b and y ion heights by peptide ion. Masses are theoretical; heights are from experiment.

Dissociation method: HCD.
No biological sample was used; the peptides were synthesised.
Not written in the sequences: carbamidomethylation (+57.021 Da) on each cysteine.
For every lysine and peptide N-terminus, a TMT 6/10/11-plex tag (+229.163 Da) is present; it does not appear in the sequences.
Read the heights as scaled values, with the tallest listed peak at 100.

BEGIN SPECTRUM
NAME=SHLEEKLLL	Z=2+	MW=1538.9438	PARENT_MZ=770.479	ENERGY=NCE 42
317.202 : 71 <b1>, 454.261 : 100 <b2>
487.310 : 10 <y6^2+>, 567.345 : 50 <b3>
591.848 : 63 <b6^2+>, 648.390 : 30 <b7^2+>
696.388 : 53 <b4>, 704.932 : 10 <b8^2+>
715.528 : 20 <y4>, 825.430 : 40 <b5>
844.570 : 20 <y5>, 973.613 : 23 <y6>
1086.697 : 16 <y7>, 1223.756 : 9 <y8>
END SPECTRUM

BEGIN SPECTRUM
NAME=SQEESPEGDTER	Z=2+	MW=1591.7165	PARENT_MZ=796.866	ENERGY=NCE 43
175.119 : 80 <y1>, 304.162 : 10 <y2>
317.202 : 30 <b1>, 405.209 : 100 <y3>
445.261 : 23 <b2>, 520.236 : 4 <y4>
574.303 : 32 <b3>, 577.258 : 31 <y5>
703.346 : 41 <b4>, 706.300 : 2 <y6>
790.378 : 33 <b5>, 803.353 : 14 <y7>
890.385 : 16 <y8>, 1016.473 : 6 <b7>
1019.428 : 7 <y9>, 1073.495 : 2 <b8>
1148.470 : 3 <y10>, 1188.522 : 9 <b9>
1276.529 : 2 <y11>, 1289.569 : 1 <b10>
1418.612 : 3 <b11>
END SPECTRUM

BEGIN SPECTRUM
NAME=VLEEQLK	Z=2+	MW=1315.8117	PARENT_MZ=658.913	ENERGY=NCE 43
329.239 : 100 <b1>, 376.276 : 44 <y1>
442.323 : 37 <b2>, 489.360 : 20 <y2>
571.365 : 41 <b3>, 617.418 : 9 <y3>
700.408 : 24 <b4>, 746.461 : 6 <y4>
828.466 : 12 <b5>, 875.504 : 4 <y5>
941.551 : 2 <b6>, 988.588 : 4 <y6>
END SPECTRUM

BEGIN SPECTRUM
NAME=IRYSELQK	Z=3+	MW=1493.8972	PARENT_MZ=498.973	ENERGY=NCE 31
250.181 : 25 <b2^2+>, 252.671 : 9 <y2^2+>
309.213 : 12 <y3^2+>, 331.713 : 6 <b3^2+>
343.254 : 7 <b1>, 375.229 : 10 <b4^2+>
376.276 : 89 <y1>, 439.750 : 74 <b5^2+>
496.292 : 26 <b6^2+>, 504.334 : 100 <y2>
560.322 : 32 <b7^2+>, 576.832 : 5 <y7^2+>
617.418 : 61 <y3>, 746.461 : 9 <y4>
833.493 : 15 <y5>, 878.493 : 11 <b5>
991.577 : 10 <b6>, 996.556 : 8 <y6>
1119.636 : 8 <b7>
END SPECTRUM

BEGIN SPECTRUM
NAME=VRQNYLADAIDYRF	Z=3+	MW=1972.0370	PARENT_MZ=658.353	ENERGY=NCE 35
166.086 : 2 <y1>, 243.174 : 3 <b2^2+>
307.203 : 1 <b3^2+>, 322.187 : 2 <y2>
329.239 : 2 <b1>, 364.224 : 7 <b4^2+>
445.756 : 15 <b5^2+>, 450.217 : 1 <y7^2+>
485.251 : 100 <y3>, 502.298 : 18 <b6^2+>
537.817 : 11 <b7^2+>, 595.330 : 83 <b8^2+>
600.278 : 6 <y4>, 630.849 : 28 <b9^2+>
687.391 : 7 <b10^2+>, 713.362 : 4 <y5>
727.441 : 2 <b4>, 744.904 : 83 <b11^2+>
784.399 : 16 <y6>, 826.436 : 2 <b12^2+>
890.505 : 3 <b5>, 899.426 : 8 <y7>
970.463 : 13 <y8>, 1003.589 : 3 <b6>
1074.626 : 1 <b7>, 1083.547 : 3 <y9>
1189.653 : 3 <b8>, 1246.610 : 1 <y10>
1260.690 : 3 <b9>
END SPECTRUM